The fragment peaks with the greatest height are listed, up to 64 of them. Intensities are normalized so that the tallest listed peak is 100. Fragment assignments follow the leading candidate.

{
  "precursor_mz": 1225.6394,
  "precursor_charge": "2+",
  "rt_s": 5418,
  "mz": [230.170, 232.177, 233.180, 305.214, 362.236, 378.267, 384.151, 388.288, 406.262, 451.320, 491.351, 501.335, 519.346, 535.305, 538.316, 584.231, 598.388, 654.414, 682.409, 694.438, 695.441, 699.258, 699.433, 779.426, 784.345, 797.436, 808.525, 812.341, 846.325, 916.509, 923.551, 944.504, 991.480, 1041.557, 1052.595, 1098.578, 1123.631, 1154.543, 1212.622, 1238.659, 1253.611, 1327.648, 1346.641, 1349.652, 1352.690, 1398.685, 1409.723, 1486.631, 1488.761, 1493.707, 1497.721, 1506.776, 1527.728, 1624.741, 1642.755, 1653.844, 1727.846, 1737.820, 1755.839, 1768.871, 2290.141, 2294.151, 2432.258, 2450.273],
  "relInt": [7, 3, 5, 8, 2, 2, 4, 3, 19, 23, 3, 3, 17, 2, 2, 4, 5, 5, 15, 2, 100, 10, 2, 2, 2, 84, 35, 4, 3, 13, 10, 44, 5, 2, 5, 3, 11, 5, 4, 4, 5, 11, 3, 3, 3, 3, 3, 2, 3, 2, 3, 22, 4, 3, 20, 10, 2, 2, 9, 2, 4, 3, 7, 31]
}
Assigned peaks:
y3: 695.441
b4: 797.436
b5: 944.504
y4: 808.525
parent: 2450.273
y1: 451.320
y11: 1506.776
b12: 1642.755
b1: 406.262
b2: 519.346
b3: 682.409
a5: 916.509
y7: 1123.631
b9: 1327.648
y5: 923.551
y12: 1653.844
b13: 1755.839
whole tag: 305.214
a3: 654.414
y6: 1052.595
y2: 598.388
b8: 1212.622
y8: 1238.659
b11: 1527.728
PGNDAE internal: 584.231
PGND internal: 384.151
y9: 1352.690
a2: 491.351
y10: 1409.723
b10: 1398.685
b7: 1098.578
y11-H2O: 1488.761
b12-H2O: 1624.741
b2-H2O: 501.335
b6: 1041.557
a1: 378.267
y13: 1768.871
a13: 1727.846
b4-H2O: 779.426
b13-H2O: 1737.820
Leading candidate: (+304.21)-TLYDFPGNDAEDLPFK(+304.21) (confident)
Molecular formula: C101[13C]14H170N20[15N]4O34 | Theoretical neutral mass: 2449.2662 Da | Mass error: -0.8 ppm | Backbone bonds with an ion: 15 of 15 | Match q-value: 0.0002 | Neutral mass: 2449.264 Da | Residues whose order the peaks leave open: none

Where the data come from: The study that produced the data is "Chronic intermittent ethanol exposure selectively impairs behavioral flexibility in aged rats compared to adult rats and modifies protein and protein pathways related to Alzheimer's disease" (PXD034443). The specimen is from Rattus norvegicus. Conditions of this sample: material: hippocampus; time: aged (70 weeks old at start); tmt mix: ethanol gavage and water gavage rats; fraction: 23. Digestion of the proteins employed trypsin. Data acquired on Q Exactive HF.